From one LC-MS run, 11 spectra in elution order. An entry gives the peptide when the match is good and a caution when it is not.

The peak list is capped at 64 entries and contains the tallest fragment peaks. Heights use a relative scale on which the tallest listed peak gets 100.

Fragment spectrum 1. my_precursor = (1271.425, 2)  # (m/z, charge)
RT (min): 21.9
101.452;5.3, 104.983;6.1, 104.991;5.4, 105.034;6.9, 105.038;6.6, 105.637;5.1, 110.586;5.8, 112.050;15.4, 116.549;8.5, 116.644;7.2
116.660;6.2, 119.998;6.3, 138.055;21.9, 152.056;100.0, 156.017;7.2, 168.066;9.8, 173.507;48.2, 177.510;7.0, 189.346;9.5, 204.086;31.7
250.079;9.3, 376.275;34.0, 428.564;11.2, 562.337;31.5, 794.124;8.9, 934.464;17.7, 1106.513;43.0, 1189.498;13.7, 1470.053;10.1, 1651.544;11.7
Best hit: unknown

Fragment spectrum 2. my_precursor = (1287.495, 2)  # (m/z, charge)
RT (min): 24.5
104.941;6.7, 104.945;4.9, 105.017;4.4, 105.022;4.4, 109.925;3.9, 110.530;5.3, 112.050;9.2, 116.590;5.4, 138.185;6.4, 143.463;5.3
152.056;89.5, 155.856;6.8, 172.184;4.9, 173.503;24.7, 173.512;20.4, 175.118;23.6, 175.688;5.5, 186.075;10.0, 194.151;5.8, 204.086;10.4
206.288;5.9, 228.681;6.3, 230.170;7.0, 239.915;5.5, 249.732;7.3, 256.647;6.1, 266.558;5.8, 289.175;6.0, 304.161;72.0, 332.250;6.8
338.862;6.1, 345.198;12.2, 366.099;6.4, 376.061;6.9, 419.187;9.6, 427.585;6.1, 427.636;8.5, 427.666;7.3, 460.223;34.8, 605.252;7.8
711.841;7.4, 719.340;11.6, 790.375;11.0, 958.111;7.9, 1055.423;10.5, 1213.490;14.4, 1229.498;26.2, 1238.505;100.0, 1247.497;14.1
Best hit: [TMT6plex]-DDTSAAS[Phospho]SDSDSASYAEADDER - tentative, 40% / [TMT6plex]-DDTSAASS[Phospho]DSDSASYAEADDER - speculative, 30% / [TMT6plex]-DDTSAASSDS[Phospho]DSASYAEADDER - speculative, 20%
The peaks do not settle the modification site.
Assigned peaks (first sequence): 175.118 y1, 304.161 y2, 419.187 y3, 605.252 y5, 1055.423 y9, 1213.490 y11, 345.198 b1, 460.223 b2, 719.340 b5, 790.375 b6, 1238.505 parent-H3PO4²⁺, 230.170 tag ion

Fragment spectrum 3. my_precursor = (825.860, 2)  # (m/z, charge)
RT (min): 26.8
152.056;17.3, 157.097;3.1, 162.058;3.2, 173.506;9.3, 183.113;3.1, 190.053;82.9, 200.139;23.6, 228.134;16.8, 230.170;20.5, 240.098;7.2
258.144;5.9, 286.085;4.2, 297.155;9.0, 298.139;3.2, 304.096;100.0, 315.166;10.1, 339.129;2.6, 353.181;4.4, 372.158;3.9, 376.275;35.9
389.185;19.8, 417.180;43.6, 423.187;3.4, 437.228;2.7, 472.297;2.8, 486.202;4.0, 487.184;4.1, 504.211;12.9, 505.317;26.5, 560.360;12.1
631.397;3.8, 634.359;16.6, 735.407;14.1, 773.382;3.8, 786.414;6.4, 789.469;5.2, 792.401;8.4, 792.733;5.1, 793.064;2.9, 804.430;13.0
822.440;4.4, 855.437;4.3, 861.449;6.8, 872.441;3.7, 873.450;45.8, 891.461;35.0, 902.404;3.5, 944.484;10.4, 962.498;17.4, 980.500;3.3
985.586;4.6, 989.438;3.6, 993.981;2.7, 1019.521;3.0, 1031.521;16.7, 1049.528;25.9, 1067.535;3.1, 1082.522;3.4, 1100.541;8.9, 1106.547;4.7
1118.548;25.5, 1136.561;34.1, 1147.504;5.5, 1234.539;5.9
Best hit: [Acetyl]-M[Oxidation]NLSSASS[Phospho]TEEK[TMT6plex] - tentative, 55% / [Acetyl]-M[Oxidation]NLSSAS[Phospho]STEEK[TMT6plex] - tentative, 40%
The peaks do not settle the modification site.
Assigned peaks (first sequence): 376.275 y1, 505.317 y2, 634.359 y3, 735.407 y4, 902.404 y5, 989.438 y6, 1147.504 y8, 1234.539 y9, 190.053 b1, 304.096 b2, 417.180 b3, 504.211 b4, 804.430 y5-H3PO4, 891.461 y6-H3PO4, 962.498 y7-H3PO4, 1049.528 y8-H3PO4, 1136.561 y9-H3PO4, 240.098 b2-CH4SO, 286.085 b2-H2O, 353.181 b3-CH4SO, 486.202 b4-H2O, 487.184 b4-NH3, 162.058 a1, 389.185 a3, 200.139 int(NL-CO), 228.134 int(NL), 297.155 int(NLS-H2O), 315.166 int(NLS), 230.170 tag ion

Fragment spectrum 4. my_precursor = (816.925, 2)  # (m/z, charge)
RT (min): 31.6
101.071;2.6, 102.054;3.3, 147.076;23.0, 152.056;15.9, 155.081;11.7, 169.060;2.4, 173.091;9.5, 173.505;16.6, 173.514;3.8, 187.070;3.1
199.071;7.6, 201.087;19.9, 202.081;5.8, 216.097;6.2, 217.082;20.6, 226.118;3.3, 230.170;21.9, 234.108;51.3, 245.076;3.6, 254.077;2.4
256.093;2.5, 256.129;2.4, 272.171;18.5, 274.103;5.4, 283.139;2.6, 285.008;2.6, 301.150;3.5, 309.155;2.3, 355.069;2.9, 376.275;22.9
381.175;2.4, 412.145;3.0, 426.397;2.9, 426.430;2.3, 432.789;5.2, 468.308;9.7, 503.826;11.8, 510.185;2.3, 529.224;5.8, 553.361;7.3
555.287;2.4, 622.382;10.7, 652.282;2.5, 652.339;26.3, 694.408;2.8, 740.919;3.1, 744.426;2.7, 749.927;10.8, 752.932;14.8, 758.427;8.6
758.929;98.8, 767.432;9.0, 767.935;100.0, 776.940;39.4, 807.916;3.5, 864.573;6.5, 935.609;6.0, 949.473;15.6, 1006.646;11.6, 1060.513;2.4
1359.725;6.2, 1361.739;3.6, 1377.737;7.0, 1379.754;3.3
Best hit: [Acetyl]-SGSSS[Phospho]VAAMK[TMT6plex]K[TMT6plex] - fair, 70% / [Acetyl]-SGSS[Phospho]SVAAMK[TMT6plex]K[TMT6plex] - speculative, 30%
The peaks do not settle the modification site.
Assigned peaks (first sequence): 376.275 y1, 864.573 y3, 935.609 y4, 1006.646 y5, 503.826 y5²⁺, 553.361 y6²⁺, 187.070 b2, 274.103 b3, 169.060 b2-H2O, 256.093 b3-H2O, 529.224 b6-H3PO4, 102.054 a1, 767.935 parent-H3PO4²⁺, 807.916 parent-H2O²⁺, 230.170 tag ion

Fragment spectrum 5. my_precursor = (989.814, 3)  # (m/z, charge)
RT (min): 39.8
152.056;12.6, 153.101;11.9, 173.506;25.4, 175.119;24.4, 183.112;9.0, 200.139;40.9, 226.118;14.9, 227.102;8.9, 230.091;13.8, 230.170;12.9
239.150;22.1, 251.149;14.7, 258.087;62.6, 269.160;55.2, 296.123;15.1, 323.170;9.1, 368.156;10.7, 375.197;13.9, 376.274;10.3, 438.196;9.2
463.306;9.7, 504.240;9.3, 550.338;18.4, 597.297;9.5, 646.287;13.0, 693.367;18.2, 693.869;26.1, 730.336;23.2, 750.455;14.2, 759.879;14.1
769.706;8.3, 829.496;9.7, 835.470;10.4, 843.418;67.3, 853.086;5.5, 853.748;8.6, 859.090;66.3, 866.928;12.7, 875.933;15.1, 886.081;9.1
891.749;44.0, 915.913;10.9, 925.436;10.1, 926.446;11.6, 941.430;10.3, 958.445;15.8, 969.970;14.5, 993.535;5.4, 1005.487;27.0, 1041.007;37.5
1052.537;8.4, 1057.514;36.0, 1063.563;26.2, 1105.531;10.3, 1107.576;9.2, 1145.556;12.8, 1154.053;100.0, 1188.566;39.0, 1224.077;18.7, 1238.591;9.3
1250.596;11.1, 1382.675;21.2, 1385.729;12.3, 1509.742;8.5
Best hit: no peptide assigned

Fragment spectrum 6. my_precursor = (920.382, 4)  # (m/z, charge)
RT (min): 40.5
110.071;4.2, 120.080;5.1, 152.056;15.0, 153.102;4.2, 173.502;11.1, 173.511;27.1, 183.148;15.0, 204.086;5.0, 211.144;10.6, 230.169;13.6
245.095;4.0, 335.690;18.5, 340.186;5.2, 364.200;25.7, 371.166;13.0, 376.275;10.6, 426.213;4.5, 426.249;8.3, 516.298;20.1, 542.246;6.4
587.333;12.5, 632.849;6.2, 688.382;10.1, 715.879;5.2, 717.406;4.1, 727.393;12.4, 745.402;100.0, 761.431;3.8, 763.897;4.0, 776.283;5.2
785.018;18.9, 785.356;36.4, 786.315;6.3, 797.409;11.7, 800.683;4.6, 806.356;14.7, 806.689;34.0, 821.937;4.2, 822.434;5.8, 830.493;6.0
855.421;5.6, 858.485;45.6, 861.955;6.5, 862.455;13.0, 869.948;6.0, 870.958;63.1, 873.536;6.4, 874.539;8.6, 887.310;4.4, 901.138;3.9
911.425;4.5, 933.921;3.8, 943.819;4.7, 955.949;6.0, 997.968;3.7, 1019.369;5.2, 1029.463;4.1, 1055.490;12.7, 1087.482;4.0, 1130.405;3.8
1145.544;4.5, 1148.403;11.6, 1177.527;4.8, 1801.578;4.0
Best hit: [TMT6plex]-GASAATGIPLESDEDSNDNDNDIENENC[Carbamidomethyl]MHTN - good, 90%
Assigned peaks: 371.166 y3, 776.283 y6, 1019.369 y8, 1148.403 y9, 516.298 b4, 587.333 b5, 688.382 b6, 745.402 b7, 858.485 b8, 887.310 y7-H2O, 1130.405 y9-H2O, 727.393 b7-H2O, 717.406 a7, 830.493 a8, 340.186 int(PLE), 542.246 int(PLESD), 110.071 immonium H, 230.169 tag ion

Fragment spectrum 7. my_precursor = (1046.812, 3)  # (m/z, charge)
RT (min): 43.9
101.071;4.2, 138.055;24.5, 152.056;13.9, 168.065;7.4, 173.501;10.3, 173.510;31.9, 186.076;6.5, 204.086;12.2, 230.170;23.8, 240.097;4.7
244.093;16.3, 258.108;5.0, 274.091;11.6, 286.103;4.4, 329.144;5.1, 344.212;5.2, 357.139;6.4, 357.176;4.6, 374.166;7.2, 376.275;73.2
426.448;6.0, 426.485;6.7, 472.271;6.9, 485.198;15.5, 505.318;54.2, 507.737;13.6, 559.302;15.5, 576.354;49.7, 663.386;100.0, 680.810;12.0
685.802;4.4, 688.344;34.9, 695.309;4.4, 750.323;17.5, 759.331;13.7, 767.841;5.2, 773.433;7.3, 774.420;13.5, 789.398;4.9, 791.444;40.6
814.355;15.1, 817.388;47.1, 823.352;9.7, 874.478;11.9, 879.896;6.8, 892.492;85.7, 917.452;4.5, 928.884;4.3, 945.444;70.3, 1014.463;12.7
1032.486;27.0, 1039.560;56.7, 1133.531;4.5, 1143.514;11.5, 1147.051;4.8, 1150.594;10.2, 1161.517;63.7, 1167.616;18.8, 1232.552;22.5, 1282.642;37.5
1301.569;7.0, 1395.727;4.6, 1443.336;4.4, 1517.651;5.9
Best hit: [TMT6plex]-NQSEEQSEASS[Phospho]EQLDQFTQSAEK[TMT6plex] - tentative, 55% / [TMT6plex]-NQSEEQSEAS[Phospho]SEQLDQFTQSAEK[TMT6plex] - tentative, 45%
The peaks do not settle the modification site.
Assigned peaks (first sequence): 376.275 y1, 505.318 y2, 576.354 y3, 663.386 y4, 791.444 y5, 892.492 y6, 1039.560 y7, 1167.616 y8, 1282.642 y9, 1395.727 y10, 344.212 b1, 472.271 b2, 559.302 b3, 688.344 b4, 817.388 b5, 945.444 b6, 1032.486 b7, 1161.517 b8, 1232.552 b9, 773.433 y5-H2O, 774.420 y5-NH3, 874.478 y6-H2O, 1150.594 y8-NH3, 1014.463 b7-H2O, 1143.514 b8-H2O, 1301.569 b10-H2O, 1517.651 b12-H3PO4, 789.398 a5, 917.452 a6, 1133.531 a8, 240.097 int(EQ-H2O), 244.093 int(DQ), 258.108 int(EQ), 357.176 int(QLD), 101.071 immonium Q, 230.170 tag ion

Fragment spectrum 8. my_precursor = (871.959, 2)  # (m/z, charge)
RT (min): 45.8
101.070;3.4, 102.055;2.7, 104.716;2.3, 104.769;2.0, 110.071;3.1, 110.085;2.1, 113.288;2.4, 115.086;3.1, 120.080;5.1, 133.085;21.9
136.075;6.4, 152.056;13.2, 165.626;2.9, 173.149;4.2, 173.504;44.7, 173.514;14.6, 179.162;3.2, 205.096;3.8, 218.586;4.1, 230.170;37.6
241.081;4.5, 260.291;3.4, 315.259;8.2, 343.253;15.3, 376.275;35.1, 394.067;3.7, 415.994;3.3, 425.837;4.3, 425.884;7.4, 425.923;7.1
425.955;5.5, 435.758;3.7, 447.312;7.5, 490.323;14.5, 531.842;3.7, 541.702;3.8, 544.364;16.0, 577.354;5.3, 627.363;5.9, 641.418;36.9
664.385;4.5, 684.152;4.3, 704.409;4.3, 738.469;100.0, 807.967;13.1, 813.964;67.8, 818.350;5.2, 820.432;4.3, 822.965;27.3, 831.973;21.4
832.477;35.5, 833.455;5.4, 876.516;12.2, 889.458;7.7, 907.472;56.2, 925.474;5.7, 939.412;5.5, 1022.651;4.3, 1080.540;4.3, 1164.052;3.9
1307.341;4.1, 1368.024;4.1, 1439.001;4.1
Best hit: [TMT6plex]-LFSSSSS[Phospho]PPPAK[TMT6plex] - tentative, 40% / [TMT6plex]-LFSSS[Phospho]SSPPPAK[TMT6plex] - speculative, 30% / [TMT6plex]-LFSSSS[Phospho]SPPPAK[TMT6plex] - speculative, 30%
The peaks do not settle the modification site.
Assigned peaks (first sequence): 376.275 y1, 447.312 y2, 544.364 y3, 641.418 y4, 738.469 y5, 343.253 b1, 490.323 b2, 577.354 b3, 664.385 b4, 820.432 b6-H2O, 907.472 b7-H3PO4, 315.259 a1, 822.965 parent-H3PO4²⁺, 120.080 immonium F, 230.170 tag ion

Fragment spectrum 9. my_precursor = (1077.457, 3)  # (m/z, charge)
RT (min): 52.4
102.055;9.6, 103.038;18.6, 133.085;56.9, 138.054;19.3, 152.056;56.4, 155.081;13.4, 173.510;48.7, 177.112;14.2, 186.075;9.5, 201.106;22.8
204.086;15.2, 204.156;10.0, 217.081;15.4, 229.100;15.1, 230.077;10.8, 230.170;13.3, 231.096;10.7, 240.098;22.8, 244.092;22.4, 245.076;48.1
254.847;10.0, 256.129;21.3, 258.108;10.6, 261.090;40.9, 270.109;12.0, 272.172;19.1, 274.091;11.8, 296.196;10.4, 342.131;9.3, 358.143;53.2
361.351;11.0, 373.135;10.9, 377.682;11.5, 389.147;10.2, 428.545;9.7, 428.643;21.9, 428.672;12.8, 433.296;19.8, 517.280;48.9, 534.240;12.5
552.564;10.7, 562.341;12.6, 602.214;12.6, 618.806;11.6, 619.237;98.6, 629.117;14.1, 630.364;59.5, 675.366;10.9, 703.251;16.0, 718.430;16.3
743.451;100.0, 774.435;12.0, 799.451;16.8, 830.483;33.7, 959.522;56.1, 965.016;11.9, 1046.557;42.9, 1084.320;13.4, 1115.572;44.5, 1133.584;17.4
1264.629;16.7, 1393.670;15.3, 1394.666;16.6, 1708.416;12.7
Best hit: [TMT6plex]-TGEILSESSMENDDEATEVTDEPMEQD - good, 90%
Assigned peaks: 619.237 y5, 517.280 b3, 630.364 b4, 743.451 b5, 830.483 b6, 959.522 b7, 1046.557 b8, 1133.584 b9, 1264.629 b10, 1393.670 b11, 244.092 y2-H2O, 245.076 y2-NH3, 373.135 y3-H2O, 602.214 y5-NH3, 1115.572 b9-H2O, 201.106 int(PM-CO), 217.081 int(SE), 229.100 int(PM), 230.077 int(ND), 231.096 int(TE), 240.098 int(EQ-H2O), 258.108 int(EQ), 261.090 int(ME), 342.131 int(DEP), 358.143 int(EPM), 389.147 int(MEQ), 102.055 immonium E, 230.170 tag ion, 1394.666 b11 isotope

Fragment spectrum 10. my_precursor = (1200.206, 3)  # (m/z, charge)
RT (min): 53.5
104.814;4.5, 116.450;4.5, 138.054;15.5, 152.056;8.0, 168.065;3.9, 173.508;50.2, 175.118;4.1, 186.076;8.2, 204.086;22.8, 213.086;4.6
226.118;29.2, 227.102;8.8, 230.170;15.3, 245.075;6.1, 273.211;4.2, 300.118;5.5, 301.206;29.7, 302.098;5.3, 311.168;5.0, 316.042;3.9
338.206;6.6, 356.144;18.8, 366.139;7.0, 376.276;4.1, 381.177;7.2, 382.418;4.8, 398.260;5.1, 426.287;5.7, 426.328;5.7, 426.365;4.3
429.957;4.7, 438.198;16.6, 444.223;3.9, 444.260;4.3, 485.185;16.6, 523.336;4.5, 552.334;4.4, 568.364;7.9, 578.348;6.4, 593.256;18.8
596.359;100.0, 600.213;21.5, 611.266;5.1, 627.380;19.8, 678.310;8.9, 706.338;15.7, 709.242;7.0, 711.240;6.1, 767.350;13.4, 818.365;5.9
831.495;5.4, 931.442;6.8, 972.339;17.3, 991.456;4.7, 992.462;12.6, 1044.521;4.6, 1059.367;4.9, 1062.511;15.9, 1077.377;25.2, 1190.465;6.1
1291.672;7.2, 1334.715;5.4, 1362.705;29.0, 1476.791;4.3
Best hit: [TMT6plex]-APPTPPPSTDTAPQPDSS[Phospho]LEILPEEEDEGADS - speculative, 30% / [TMT6plex]-APPTPPPSTDTAPQPDS[Phospho]SLEILPEEEDEGADS - speculative, 25%
The peaks do not settle the modification site.
Assigned peaks (first sequence): 1077.377 y10, 1190.465 y11, 301.206 b1, 398.260 b2, 596.359 b4, 1291.672 b11, 1362.705 b12, 1059.367 y10-H2O, 578.348 b4-H2O, 273.211 a1, 568.364 a4, 1334.715 a12, 300.118 int(PDS), 302.098 int(DEG), 356.144 int(PEE), 438.198 int(PQPD), 485.185 int(PEEE), 600.213 int(PEEED), 709.242 int(PDSS[Phospho]LE), 230.170 tag ion

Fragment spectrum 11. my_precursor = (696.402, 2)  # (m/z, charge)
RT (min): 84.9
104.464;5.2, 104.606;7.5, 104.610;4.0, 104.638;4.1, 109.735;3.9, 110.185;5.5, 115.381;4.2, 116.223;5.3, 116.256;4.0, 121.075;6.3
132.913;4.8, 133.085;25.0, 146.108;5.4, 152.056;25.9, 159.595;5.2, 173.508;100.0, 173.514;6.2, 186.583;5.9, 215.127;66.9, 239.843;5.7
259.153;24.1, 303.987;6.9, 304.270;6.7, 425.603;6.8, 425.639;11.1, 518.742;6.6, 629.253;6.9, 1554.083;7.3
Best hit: unidentified

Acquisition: Taxonomy: Homo sapiens. The sample: material: pituitary tumour tissue; clinical group: non-functioning pituitary tumour; extract: TiO2 phosphopeptide enrichment; tmt channels: non-invasive/non-recurrent (126), invasive (127, 129), recurrent (130); fraction: bRPLC fraction 3. Digestion of the proteins employed trypsin. Precursors were fragmented using HCD; instrument: LTQ Orbitrap.